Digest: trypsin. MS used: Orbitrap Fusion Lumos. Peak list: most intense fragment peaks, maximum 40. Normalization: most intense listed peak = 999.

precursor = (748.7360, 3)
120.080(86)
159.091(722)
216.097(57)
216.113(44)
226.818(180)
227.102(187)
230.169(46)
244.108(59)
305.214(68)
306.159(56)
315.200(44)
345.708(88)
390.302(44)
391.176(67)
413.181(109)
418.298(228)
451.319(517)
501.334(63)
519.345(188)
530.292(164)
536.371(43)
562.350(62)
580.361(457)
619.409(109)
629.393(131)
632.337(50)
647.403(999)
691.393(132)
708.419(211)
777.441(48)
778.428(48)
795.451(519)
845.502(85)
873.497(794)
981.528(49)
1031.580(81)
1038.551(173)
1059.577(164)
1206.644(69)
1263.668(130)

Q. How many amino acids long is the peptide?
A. Its length is 13 residues.

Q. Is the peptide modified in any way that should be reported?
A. Yes, it has a TMTpro tag on the N-terminus and a TMTpro tag on K13.

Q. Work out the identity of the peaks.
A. 647.40 -> b3 | 873.50 -> b5 | 159.09 -> imm. W | 795.45 -> y4 | 451.32 -> y1 | 580.36 -> y2 | 418.30 -> b1 | 708.42 -> y3 | 519.35 -> b2 | 227.10 -> PE internal | 1038.55 -> y6 | 1059.58 -> b6 | 691.39 -> y3-NH3 | 629.39 -> b3-H2O | 1263.67 -> b8 | 413.18 -> PEW internal | 619.41 -> a3 | 345.71 -> y3-H2O 2+ | 120.08 -> imm. F | 845.50 -> a5 | 1031.58 -> a6 | 1206.64 -> b7 | 305.21 -> cleaved tag | 391.18 -> WFG internal | 501.33 -> b2-H2O | 562.35 -> y2-H2O | 244.11 -> GW internal | 216.10 -> SQ internal | 981.53 -> y5 | 778.43 -> y4-NH3 | 777.44 -> y4-H2O | 390.30 -> a1 | 216.11 -> GW-CO internal

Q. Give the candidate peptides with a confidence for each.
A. [TMTpro]-LTQPEWFGWSQEK[TMTpro] - confident, 99%

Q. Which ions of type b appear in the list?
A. b1, b2, b3, b5, b6, b7 and b8.

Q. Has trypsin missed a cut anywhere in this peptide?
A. Zero.

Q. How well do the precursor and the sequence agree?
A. Computed m/z 748.7363, giving -0.5 ppm error.

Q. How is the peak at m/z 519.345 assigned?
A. The m/z 519.345 peak is b2, meaning the first 2 residues (LT), charge 1+.